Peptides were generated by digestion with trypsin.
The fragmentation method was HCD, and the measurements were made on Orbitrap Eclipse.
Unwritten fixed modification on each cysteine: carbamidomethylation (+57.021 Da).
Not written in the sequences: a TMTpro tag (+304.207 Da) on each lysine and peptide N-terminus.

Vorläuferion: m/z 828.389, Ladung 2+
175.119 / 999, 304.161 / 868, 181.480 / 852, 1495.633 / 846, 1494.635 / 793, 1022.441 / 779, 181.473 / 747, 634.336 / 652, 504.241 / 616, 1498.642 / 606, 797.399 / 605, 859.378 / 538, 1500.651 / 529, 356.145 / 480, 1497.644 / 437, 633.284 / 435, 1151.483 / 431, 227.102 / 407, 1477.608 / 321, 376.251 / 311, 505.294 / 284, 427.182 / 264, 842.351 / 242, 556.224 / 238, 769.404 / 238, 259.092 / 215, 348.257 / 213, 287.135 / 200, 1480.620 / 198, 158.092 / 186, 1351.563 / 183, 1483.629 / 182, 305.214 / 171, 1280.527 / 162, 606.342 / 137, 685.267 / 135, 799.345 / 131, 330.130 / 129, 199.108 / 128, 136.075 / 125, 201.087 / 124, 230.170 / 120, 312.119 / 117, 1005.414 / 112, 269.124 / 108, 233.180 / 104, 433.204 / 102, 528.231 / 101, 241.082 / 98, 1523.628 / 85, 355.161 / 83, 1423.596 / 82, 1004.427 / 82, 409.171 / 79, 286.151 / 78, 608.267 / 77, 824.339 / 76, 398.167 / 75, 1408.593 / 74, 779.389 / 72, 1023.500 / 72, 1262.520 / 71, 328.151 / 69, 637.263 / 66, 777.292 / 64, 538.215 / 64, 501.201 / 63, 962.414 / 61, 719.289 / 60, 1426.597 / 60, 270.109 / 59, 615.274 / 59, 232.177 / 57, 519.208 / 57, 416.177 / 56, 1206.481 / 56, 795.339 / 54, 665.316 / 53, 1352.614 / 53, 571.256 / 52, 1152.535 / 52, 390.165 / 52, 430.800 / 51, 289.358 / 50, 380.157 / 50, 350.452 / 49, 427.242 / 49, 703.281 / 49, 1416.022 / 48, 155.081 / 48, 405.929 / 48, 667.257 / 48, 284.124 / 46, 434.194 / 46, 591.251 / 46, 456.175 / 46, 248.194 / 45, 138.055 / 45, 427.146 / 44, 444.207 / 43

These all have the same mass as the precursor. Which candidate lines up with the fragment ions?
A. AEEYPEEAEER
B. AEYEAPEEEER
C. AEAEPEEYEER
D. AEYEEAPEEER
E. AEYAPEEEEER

A; AEEYPEEAEER.

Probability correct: 0.99
Fragment ions: {"immonium Y": 136.075, "y1-NH3": 158.092, "y1": 175.119, "internal PE-CO": 199.108, "internal EA": 201.087, "internal PE": 227.102, "internal EE-H2O": 241.082, "internal EE": 259.092, "y2-H2O": 286.151, "y2-NH3": 287.135, "y2": 304.161, "cleaved tag": 305.214, "internal EEA-H2O": 312.119, "internal EEA": 330.130, "a1": 348.257, "internal PEE": 356.145, "b1": 376.251, "internal EYP": 390.165, "y3-NH3": 416.177, "internal PEEA": 427.182, "y3": 433.204, "y4": 504.241, "b2": 505.294, "internal EEYP": 519.208, "internal PEEAE": 556.224, "a3": 606.342, "y5-H2O": 615.274, "y5": 633.284, "b3": 634.336, "internal PEEAEE": 685.267, "a4": 769.404, "b4-H2O": 779.389, "b4": 797.399, "y7-NH3": 842.351, "y7": 859.378, "y8-H2O": 1004.427, "y8-NH3": 1005.414, "y8": 1022.441, "b6": 1023.500, "y9": 1151.483, "b7": 1152.535, "y10-H2O": 1262.520, "y10": 1280.527, "b9": 1352.614}